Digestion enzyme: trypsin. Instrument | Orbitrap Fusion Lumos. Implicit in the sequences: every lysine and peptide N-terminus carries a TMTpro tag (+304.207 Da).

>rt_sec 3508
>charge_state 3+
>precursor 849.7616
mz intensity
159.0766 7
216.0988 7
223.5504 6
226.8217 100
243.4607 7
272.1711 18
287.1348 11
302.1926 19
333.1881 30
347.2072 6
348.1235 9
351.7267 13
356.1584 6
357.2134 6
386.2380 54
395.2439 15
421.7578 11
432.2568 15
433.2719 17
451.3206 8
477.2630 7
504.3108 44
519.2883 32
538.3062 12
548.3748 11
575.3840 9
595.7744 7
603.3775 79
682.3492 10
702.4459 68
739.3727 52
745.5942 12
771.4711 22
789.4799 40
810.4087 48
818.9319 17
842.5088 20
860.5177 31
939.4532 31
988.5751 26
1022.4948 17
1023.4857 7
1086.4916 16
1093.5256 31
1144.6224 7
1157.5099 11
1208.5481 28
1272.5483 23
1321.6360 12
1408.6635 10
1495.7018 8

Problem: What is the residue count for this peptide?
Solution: 22 residues long.

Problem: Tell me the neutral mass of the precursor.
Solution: M = (m/z − 1.00728) × 3 = 2546.263 Da.

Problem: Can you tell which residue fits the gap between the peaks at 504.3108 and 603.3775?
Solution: The distance between the peaks is 99.0667, which fits the residue mass of valine (V), 99.0684.

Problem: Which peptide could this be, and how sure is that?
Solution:
1. QAVVSAQSSLDAM(+15.99)EAGYSVGTR: 0.99

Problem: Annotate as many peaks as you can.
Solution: int SA 159.0766; int QS 216.0988; int SAQ 287.1348; y3 333.1881; int AM(+15.99)E 348.1235; int AVVS 357.2134; y4 432.2568; b1 433.2719; b2 504.3108; y5 519.2883; a3 575.3840; b3 603.3775; y6 682.3492; b4 702.4459; y7 739.3727; b5-H2O 771.4711; b5 789.4799; y8 810.4087; b6-H2O 842.5088; b6 860.5177; y9 939.4532; b7 988.5751; y20 2+ 1022.4948; y10 1086.4916; y11-CH4SO 1093.5256; b9-H2O 1144.6224; y12-CH4SO 1208.5481; y12 1272.5483; y13-CH4SO 1321.6360; y14-CH4SO 1408.6635; y15-CH4SO 1495.7018

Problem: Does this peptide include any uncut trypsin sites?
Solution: Zero missed sites.